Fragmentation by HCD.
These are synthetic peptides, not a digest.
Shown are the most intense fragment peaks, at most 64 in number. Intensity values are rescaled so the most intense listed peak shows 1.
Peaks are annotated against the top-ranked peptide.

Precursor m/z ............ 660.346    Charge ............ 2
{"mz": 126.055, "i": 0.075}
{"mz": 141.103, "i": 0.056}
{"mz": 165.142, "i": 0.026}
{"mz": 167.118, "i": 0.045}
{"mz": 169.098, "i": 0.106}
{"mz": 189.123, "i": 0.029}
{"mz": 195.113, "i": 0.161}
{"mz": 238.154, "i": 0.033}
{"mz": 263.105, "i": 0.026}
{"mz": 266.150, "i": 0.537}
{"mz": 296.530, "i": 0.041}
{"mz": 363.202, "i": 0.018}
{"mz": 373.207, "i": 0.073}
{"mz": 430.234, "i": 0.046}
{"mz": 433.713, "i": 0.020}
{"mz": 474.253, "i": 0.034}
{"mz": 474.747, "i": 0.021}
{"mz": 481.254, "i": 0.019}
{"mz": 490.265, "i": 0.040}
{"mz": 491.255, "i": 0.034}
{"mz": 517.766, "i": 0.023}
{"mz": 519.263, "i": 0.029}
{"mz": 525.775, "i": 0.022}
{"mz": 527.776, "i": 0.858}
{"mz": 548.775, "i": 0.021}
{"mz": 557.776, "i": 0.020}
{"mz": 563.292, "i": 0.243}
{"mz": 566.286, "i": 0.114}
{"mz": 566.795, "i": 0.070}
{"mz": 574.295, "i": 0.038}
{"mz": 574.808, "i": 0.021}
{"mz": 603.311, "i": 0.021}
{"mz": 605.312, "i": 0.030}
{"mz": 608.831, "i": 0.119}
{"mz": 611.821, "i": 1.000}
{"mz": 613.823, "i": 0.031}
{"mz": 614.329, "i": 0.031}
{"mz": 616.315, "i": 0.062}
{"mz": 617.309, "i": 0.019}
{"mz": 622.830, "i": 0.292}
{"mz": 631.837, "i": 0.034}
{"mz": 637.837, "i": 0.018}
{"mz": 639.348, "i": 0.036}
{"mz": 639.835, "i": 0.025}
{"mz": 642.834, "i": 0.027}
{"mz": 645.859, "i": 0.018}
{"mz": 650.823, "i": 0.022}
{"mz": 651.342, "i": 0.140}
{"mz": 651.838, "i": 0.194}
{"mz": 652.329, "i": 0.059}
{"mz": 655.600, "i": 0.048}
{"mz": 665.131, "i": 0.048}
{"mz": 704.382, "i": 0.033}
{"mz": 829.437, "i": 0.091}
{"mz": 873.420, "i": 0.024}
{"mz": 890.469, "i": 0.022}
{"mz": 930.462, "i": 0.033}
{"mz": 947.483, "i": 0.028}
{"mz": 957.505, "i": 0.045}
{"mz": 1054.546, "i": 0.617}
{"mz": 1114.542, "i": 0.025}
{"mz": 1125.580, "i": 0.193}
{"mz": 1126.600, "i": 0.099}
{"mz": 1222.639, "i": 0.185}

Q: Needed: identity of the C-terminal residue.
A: It is glycine (G).

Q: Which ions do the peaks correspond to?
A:
  189.123 y_2 +LG
  373.207 y_4 +PS
  430.234 y_5 +G
  616.315 y_6 +W
  829.437 y_8 +GR
  957.505 y_9 +Q
  1054.546 y_10 +P
  527.776 y_10^2
  1125.580 y_11 +A
  563.292 y_11^2
  1222.639 y_12 +P
  611.821 y_12^2
  195.113 b_2 +PP
  266.150 b_3 +A
  363.202 b_4 +P
  491.255 b_5 +Q
  704.382 b_7 +GR
  890.469 b_8 +W
  947.483 b_9 +G
  474.253 b_9^2
  566.286 b_11^2 +PS
  622.830 b_12^2 +L
  519.263 y_10-NH3^2
  603.311 y_12-NH3^2
  873.420 b_8-NH3
  930.462 b_9-NH3
  1114.542 b_11-NH3
  557.776 b_11-NH3^2
  613.823 b_12-H2O^2
  614.329 b_12-NH3^2
  167.118 a_2
  238.154 a_3
  651.342 precursor-H2O^2
  651.838 precursor-NH3^2
  141.103 internal PA-CO
  169.098 internal PA

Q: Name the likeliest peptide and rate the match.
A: PPAPQGRWGPSLG, probability 99%